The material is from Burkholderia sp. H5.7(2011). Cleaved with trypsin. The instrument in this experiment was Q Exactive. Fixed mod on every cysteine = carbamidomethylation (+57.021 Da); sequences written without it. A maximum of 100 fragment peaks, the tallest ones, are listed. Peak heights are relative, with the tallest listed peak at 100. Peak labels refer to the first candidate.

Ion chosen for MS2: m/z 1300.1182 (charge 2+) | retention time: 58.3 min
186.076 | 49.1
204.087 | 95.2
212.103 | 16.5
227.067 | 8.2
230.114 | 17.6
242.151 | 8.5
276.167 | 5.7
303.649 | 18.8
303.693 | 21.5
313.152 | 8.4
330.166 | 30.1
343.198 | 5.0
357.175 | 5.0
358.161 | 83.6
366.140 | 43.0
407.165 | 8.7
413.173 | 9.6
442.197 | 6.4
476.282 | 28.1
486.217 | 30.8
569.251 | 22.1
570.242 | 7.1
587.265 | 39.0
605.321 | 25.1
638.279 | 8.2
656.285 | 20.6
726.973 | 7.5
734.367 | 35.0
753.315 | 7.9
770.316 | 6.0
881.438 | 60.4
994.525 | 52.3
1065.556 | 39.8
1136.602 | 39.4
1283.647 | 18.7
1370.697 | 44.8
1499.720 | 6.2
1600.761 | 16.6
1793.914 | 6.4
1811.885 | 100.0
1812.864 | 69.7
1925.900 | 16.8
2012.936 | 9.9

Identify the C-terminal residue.
Arginine [R].

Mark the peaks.
y16 (1811.885) | b3 (358.161) | y7 (881.438) | y8 (994.525) | y12 (1370.697) | y9 (1065.556) | y10 (1136.602) | b5 (587.265) | y6 (734.367) | b4 (486.217) | a3 (330.166) | y4 (476.282) | y5 (605.321) | b5-H2O (569.251) | b6-H2O (656.285) | y11 (1283.647) | internal QT (230.114) | y17 (1925.900) | y14 (1600.761) | internal NP (212.103) | y18 (2012.936) | internal LQ (242.151) | internal PNT (313.152) | b2-H2O (227.067) | b5-NH3 (570.242) | y13 (1499.720) | b7-H2O (770.316) | y2 (276.167) | internal DLQ (357.175) | internal LQT (343.198)

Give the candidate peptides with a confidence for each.
(+42.01)-SDLQTSNPNTESFAALFEESLTR, very high, 99%